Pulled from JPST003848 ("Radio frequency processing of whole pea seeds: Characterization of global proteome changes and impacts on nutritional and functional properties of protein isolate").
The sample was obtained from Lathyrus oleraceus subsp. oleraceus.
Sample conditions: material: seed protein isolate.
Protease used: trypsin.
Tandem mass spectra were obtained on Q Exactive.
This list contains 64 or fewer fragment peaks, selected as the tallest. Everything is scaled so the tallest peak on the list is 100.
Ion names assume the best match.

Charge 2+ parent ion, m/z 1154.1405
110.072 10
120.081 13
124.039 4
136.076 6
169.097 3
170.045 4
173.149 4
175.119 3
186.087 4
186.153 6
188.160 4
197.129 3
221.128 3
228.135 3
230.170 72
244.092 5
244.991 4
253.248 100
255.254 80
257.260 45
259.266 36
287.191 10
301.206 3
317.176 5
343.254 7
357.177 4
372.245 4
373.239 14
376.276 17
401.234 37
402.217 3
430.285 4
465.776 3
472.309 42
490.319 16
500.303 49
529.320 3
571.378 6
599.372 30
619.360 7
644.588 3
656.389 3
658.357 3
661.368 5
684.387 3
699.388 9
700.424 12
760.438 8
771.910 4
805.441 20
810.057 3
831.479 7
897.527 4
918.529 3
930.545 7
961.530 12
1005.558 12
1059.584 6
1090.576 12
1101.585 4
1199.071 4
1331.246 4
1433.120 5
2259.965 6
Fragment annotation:
y1	376.276
y2	490.319
y3	619.360
y4	805.441
y5	918.529
y6	1005.558
b1	287.191
b2	401.234
b3	500.303
b4	599.372
b5	700.424
b7	961.530
b8	1090.576
a2	373.239
a3	472.309
a4	571.378
internal NEL	357.177
imm F	120.081
whole tag	230.170
Leading candidate: [TMT6plex]-GNVVTFNELVSIWENK[TMT6plex] (secure)
Modifications: a TMT 6/10/11-plex tag on the N-terminus and a TMT 6/10/11-plex tag on K16
Molecular formula: C100[13C]8H169N23[15N]2O30
Mass error: -0.5 ppm
Matched intensity: 46%
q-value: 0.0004
Source protein: Phenylcoumaran benzylic ether reductase Betv6 (KIW84_024590, A0A9D5BCX8)
Taxon: Pisum sativum